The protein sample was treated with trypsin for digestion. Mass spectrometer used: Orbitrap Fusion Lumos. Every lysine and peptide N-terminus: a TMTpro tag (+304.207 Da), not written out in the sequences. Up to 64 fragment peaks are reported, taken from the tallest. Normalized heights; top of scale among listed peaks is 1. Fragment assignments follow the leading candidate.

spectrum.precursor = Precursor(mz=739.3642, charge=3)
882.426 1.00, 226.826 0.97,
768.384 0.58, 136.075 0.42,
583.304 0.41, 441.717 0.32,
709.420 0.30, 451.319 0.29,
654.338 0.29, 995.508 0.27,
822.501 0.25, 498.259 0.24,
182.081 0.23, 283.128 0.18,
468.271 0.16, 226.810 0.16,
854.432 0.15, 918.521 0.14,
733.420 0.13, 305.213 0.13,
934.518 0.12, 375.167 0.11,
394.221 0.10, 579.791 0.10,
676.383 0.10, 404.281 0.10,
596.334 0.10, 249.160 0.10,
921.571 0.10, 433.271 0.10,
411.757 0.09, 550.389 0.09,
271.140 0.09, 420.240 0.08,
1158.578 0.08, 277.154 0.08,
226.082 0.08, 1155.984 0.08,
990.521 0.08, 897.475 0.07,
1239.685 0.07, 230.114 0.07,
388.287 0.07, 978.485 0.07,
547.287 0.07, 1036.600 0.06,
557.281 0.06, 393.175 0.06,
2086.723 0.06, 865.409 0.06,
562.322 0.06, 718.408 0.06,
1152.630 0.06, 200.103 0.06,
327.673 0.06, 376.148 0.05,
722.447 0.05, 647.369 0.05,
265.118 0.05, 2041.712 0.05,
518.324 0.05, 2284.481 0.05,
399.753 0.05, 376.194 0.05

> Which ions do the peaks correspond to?
182.08 is y1, 283.13 is y2, 468.27 is b1, 583.30 is b2, 654.34 is b3, 768.38 is b4, 882.43 is b5, 995.51 is b6, 1158.58 is b7, 265.12 is y2-H2O, 393.18 is y3-H2O, 865.41 is b5-NH3, 978.49 is b6-NH3, 854.43 is a5, 271.14 is int AAQ, 136.08 is Y immonium, 305.21 is whole tag

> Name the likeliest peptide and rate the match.
1. YDANNIYLAAQYTQTY (0.99)

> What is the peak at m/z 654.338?
The ion at m/z 654.338 is b3, corresponding to the first 3 residues (YDA), charge 1+.

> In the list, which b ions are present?
b1, b2, b3, b4, b5, b6 and b7.